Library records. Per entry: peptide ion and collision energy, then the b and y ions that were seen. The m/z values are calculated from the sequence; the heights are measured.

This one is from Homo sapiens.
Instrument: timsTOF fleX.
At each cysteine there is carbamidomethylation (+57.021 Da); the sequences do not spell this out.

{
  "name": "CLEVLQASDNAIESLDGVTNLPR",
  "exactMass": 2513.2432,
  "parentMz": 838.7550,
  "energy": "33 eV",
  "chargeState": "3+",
  "moz": [272.172, 403.165, 436.235, 492.777, 499.299, 502.233, 536.293, 600.346, 615.317, 657.357, 699.415, 743.376, 756.436, 814.413, 850.926, 871.463, 901.445, 950.474, 984.547, 1016.472, 1071.579, 1130.515, 1200.622, 1201.552, 1314.636],
  "h": [476, 807, 97, 452, 605, 516, 718, 718, 177, 807, 306, 637, 89, 564, 541, 1000, 452, 347, 363, 105, 419, 282, 387, 411, 653],
  "ann": ["y2", "b3", "y8 2+", "y9 2+", "y4", "b4", "y10 2+", "y5", "b5", "y12 2+", "y6", "b6", "y7", "b7", "y16 2+", "y8", "b8", "y18 2+", "y9", "b9", "y10", "b10", "y11", "b11", "b12"]
}

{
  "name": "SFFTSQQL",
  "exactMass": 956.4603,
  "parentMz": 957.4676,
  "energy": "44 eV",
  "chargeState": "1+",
  "moz": [235.108, 260.160, 382.176, 388.219, 475.251, 483.224, 570.256, 576.299, 698.314, 723.367, 826.373],
  "h": [818, 686, 645, 446, 579, 669, 430, 190, 1000, 827, 595],
  "ann": ["b2", "y2", "b3", "y3", "y4", "b4", "b5", "y5", "b6", "y6", "b7"]
}

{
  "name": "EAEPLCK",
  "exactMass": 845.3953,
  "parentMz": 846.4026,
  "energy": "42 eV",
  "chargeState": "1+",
  "moz": [307.143, 420.228, 427.182, 540.266, 700.297, 717.360],
  "h": [573, 1000, 427, 880, 680, 800],
  "ann": ["y2", "y3", "b4", "b5", "b6", "y6"]
}

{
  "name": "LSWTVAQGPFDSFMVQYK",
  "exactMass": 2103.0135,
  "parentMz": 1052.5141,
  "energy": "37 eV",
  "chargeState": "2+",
  "moz": [488.250, 587.319, 786.414, 843.436, 1261.592, 1318.614],
  "h": [560, 1000, 381, 428, 428, 238],
  "ann": ["b4", "b5", "b7", "b8", "y10", "y11"]
}

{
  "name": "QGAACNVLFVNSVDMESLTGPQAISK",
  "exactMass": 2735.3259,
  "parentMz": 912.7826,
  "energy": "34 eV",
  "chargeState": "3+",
  "moz": [257.124, 328.162, 347.229, 418.266, 488.192, 546.325, 565.806, 631.326, 643.377, 688.840, 700.399, 701.304, 738.374, 801.446, 814.388, 838.912, 888.446, 914.531, 961.456, 961.980, 1001.563, 1060.524, 1130.605, 1174.567, 1261.599, 1261.646, 1360.668, 1376.673],
  "h": [560, 350, 196, 336, 126, 182, 665, 329, 615, 608, 1000, 566, 461, 832, 566, 441, 140, 280, 357, 629, 413, 392, 490, 427, 63, 434, 273, 168],
  "ann": ["b3", "b4", "y3", "y4", "b5", "y5", "y11 2+", "y12 2+", "y6", "y13 2+", "y7", "b7", "y14 2+", "y8", "b8", "y16 2+", "y17 2+", "y9", "b9", "y18 2+", "y10", "b10", "y11", "b11", "b12", "y12", "b13", "y13"]
}

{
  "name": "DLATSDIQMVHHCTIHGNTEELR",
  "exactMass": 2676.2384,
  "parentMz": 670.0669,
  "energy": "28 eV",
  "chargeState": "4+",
  "moz": [229.118, 288.203, 300.155, 401.203, 478.233, 585.299, 647.336, 761.379, 805.359, 818.400, 930.430, 955.459, 1037.999],
  "h": [1000, 497, 408, 490, 739, 937, 274, 745, 637, 185, 280, 427, 255],
  "ann": ["b2", "y2", "b3", "b4", "y8 2+", "y10 2+", "y5", "y6", "b14 2+", "y7", "b16 2+", "y8", "y17 2+"]
}

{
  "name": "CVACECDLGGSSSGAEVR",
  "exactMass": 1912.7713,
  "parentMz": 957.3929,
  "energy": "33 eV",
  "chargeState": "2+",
  "moz": [331.143, 491.174, 531.289, 618.321, 620.217, 705.353, 780.247, 792.385, 849.406, 895.274, 906.428, 1008.358, 1122.401, 1134.539, 1294.569, 1423.612],
  "h": [247, 1000, 706, 788, 659, 624, 694, 600, 682, 741, 612, 553, 235, 471, 365, 859],
  "ann": ["b3", "b4", "y5", "y6", "b5", "y7", "b6", "y8", "y9", "b7", "y10", "b8", "b10", "y12", "y13", "y14"]
}

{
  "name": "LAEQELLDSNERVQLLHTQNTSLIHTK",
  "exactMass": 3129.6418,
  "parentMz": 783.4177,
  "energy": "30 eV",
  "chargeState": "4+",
  "moz": [571.272, 684.356, 696.883, 797.440],
  "h": [984, 1000, 750, 633],
  "ann": ["b5", "b6", "y12 2+", "b7"]
}

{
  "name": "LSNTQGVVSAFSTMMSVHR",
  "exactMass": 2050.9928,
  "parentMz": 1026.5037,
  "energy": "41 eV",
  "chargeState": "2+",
  "moz": [601.294, 700.362, 799.431, 948.439, 957.500, 1095.507, 1253.577],
  "h": [385, 269, 628, 551, 1000, 423, 705],
  "ann": ["b6", "b7", "b8", "y8", "b10", "y9", "y11"]
}

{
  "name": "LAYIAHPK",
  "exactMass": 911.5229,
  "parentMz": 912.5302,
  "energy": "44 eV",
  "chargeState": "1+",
  "moz": [348.192, 381.224, 452.262, 461.276, 532.313, 565.346, 669.372, 728.409, 766.425],
  "h": [407, 469, 593, 637, 460, 425, 1000, 230, 734],
  "ann": ["b3", "y3", "y4", "b4", "b5", "y5", "b6", "y6", "b7"]
}

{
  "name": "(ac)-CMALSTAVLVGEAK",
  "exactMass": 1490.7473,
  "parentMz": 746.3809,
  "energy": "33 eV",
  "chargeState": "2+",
  "moz": [334.089, 404.214, 405.126, 518.210, 605.242, 616.366, 715.435, 786.472, 876.395, 887.520, 974.552, 1289.713],
  "h": [457, 933, 552, 457, 495, 590, 600, 1000, 86, 219, 400, 324],
  "ann": ["b2", "y4", "b3", "b4", "b5", "y6", "y7", "y8", "b8", "y9", "y10", "y13"]
}

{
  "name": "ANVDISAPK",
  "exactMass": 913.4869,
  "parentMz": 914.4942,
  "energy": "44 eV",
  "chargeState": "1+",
  "moz": [244.166, 402.235, 515.319, 600.299, 630.346, 671.336],
  "h": [488, 958, 512, 1000, 273, 496],
  "ann": ["y2", "y4", "y5", "b6", "y6", "b7"]
}

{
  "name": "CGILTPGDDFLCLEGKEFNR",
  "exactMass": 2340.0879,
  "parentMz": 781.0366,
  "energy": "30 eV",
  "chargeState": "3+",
  "moz": [331.143, 444.228, 545.275, 642.328, 693.368, 750.389, 764.367, 850.391, 898.917, 949.441, 992.516, 1005.983, 1062.525, 1091.036],
  "h": [451, 647, 582, 434, 672, 377, 500, 721, 992, 721, 213, 336, 541, 1000],
  "ann": ["b3", "b4", "b5", "b6", "y5", "y6", "y12 2+", "y14 2+", "y15 2+", "y16 2+", "y8", "y17 2+", "y18 2+", "y19 2+"]
}